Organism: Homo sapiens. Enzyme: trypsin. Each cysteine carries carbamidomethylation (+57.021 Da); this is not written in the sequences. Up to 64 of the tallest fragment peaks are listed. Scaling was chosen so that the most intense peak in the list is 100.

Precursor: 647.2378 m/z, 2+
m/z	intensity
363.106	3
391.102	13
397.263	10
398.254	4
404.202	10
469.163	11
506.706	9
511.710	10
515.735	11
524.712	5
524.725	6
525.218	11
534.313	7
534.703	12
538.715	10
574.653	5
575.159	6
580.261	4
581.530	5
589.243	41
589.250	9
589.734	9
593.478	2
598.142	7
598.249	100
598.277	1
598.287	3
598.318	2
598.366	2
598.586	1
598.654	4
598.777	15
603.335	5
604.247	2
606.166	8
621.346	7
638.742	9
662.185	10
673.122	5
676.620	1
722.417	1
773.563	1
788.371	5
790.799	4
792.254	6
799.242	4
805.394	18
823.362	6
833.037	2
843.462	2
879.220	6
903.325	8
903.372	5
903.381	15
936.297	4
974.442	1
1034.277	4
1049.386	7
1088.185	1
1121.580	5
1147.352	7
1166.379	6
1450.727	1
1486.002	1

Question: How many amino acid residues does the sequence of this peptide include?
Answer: A total of 9 residues.

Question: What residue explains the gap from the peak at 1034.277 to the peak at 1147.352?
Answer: Delta = 113.075; match: leucine or isoleucine (L/I) (residue mass 113.084).

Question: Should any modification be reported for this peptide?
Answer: Yep: phosphorylation on Y2 and phosphorylation on S3.

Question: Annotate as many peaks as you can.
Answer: 363.106 a2; 391.102 b2; 397.263 y3; 524.712 y8-H3PO4²⁺; 534.313 y4; 575.159 b4-H3PO4; 598.249 prec-H3PO4²⁺; 603.335 y5-H2O; 621.346 y5; 662.185 b5-H3PO4; 673.122 b4; 799.242 b6-H3PO4; 805.394 y7-H3PO4; 879.220 b6-H2O; 903.372 y7; 936.297 b7-H3PO4; 1034.277 b7; 1049.386 b8-H3PO4; 1147.352 b8

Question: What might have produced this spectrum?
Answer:
#1 FY[Phospho]S[Phospho]DSHHLK (confidence 95%)

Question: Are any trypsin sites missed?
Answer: No missed sites.

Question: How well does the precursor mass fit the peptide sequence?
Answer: Calc. m/z 647.2387, error -1.4 ppm.